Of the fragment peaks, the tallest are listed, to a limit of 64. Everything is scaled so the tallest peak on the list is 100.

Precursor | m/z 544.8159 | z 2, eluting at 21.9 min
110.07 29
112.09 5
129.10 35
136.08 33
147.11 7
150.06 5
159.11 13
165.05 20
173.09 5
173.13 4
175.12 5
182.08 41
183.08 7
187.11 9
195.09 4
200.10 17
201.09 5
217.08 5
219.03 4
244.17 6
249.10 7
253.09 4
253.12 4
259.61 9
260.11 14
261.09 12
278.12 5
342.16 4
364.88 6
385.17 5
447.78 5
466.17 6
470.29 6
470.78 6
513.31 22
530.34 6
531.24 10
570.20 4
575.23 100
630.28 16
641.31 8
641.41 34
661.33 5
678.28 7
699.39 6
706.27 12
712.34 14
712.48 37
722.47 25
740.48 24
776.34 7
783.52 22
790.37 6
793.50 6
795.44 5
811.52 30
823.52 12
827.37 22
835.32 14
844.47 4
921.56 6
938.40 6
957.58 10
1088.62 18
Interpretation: RLKDKVAQM
Match probability: 99%
Modified residues: none | Bond coverage: 5 of 8 | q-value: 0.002 | Protein: Calcium-binding and coiled-coil domain-containing protein 1 (CALCOCO1, Q9P1Z2) | Protein positions: 316-324 | Protein's organism: Homo sapiens | Residues whose order the peaks leave open: R1-D4
Fragment ions:
imm. R-17 112.09
y1 150.06
y2-18 260.11
y2-17 261.09
y2 278.12
b8^2 470.29
b4 513.31
b5 641.41
a6 712.48
b6-18 722.47
b6 740.48
a7 783.52
b7-18 793.50
b7 811.52
b8-18 921.56
parent 1088.62

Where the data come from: Sample species: Homo sapiens. Conditions of this sample: material: lung tumor tissue; clinical group: non-small cell lung carcinoma; extract: MHC class I immunoprecipitation (W6/32), eluted peptides. The peptides were not produced by a protease digestion step. Tandem mass spectra were obtained on orbitrap.